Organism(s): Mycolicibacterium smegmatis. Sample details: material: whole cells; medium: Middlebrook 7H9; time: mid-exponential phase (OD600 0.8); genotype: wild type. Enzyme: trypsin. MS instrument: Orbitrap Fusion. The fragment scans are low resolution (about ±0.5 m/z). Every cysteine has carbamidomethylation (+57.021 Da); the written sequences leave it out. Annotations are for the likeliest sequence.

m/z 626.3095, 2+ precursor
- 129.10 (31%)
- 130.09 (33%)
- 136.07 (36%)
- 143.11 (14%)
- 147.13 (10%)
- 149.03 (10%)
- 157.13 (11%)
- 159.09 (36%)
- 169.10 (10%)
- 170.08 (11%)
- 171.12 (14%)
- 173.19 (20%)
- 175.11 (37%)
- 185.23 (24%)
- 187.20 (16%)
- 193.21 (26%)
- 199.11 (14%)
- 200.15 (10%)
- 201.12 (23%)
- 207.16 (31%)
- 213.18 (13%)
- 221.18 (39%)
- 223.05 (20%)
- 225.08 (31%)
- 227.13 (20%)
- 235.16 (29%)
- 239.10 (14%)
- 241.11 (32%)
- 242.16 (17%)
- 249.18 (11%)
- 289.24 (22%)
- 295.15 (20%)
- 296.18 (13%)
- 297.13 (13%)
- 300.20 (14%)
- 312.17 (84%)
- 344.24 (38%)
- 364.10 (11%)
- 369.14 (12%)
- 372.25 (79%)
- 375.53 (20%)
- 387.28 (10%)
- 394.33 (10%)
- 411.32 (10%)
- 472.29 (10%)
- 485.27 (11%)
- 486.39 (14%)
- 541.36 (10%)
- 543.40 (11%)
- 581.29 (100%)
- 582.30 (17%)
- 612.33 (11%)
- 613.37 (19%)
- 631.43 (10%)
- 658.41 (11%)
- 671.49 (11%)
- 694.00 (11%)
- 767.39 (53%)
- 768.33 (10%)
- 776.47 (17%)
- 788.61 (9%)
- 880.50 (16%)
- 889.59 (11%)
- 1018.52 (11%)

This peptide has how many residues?
Length: 10 residues.

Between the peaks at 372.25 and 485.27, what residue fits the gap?
It works out to 113.02, which fits leucine or isoleucine (L/I) (residue mass 113.08).

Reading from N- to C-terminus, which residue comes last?
Residue: arginine (R).

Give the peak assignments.
175.11 y1 +R
312.17 y2 +H
581.29 y5 +PGD
767.39 y6 +W
880.50 y7 +L
372.25 b3 +[+42.0106]-TDL
485.27 b4 +L
671.49 b5 +W
157.13 y1-H2O
295.15 y2-NH3
241.11 b2-H2O
344.24 a3
159.09 imm. W
582.30 y5 isotope

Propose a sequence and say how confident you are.
1. [+42.0106]-TDLLWPGDHR [99%]

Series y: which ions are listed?
y1, y2, y5, y6 and y7.

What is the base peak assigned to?
m/z 581.29: y5, the last 5 residues (PGDHR), charge 1+.